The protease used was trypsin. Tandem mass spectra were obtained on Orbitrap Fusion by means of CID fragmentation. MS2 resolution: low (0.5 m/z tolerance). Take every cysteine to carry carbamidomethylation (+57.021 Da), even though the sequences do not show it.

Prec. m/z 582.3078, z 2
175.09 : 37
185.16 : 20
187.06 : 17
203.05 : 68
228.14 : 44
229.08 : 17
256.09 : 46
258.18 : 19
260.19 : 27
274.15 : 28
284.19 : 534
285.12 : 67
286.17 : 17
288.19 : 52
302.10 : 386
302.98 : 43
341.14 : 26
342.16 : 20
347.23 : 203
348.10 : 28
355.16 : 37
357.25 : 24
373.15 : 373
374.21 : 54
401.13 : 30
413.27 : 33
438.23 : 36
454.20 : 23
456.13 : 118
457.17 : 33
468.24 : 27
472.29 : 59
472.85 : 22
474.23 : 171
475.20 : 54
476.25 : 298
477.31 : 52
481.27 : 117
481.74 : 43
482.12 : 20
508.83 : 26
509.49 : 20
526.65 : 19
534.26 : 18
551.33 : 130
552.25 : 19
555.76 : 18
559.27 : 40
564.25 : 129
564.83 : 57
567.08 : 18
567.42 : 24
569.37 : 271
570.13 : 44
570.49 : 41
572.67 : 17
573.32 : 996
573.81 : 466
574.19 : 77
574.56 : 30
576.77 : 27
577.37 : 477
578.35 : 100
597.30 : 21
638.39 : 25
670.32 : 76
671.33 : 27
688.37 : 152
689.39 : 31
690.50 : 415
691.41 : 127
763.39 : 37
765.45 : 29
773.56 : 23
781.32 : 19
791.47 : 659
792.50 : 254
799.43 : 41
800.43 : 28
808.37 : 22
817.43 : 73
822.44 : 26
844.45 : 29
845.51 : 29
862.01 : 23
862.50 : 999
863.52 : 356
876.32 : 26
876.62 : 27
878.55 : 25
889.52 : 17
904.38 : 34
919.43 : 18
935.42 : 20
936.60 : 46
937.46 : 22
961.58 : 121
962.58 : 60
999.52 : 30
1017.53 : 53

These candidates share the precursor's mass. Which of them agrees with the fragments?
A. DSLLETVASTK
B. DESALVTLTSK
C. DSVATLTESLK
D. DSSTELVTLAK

C, i.e. DSVATLTESLK.

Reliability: 99%
Assignments: 175.09 -> a2; 185.16 -> b2-H2O; 203.05 -> b2; 260.19 -> y2; 274.15 -> a3; 284.19 -> b3-H2O; 302.10 -> b3; 347.23 -> y3; 355.16 -> b4-H2O; 373.15 -> b4; 374.21 -> b4 isotope; 456.13 -> b5-H2O; 457.17 -> b5-H2O isotope; 474.23 -> b5; 475.20 -> b5 isotope; 476.25 -> y4; 477.31 -> y4 isotope; 481.27 -> y9++; 569.37 -> b6-H2O; 573.32 -> p-H2O++; 577.37 -> y5; 578.35 -> y5 isotope; 670.32 -> b7-H2O; 671.33 -> b7-H2O isotope; 688.37 -> b7; 689.39 -> b7 isotope; 690.50 -> y6; 691.41 -> y6 isotope; 791.47 -> y7; 792.50 -> y7 isotope; 799.43 -> b8-H2O; 817.43 -> b8; 844.45 -> y8-H2O; 845.51 -> y8-NH3; 862.50 -> y8; 863.52 -> y8 isotope; 904.38 -> b9; 961.58 -> y9; 962.58 -> y9 isotope; 999.52 -> b10-H2O; 1017.53 -> b10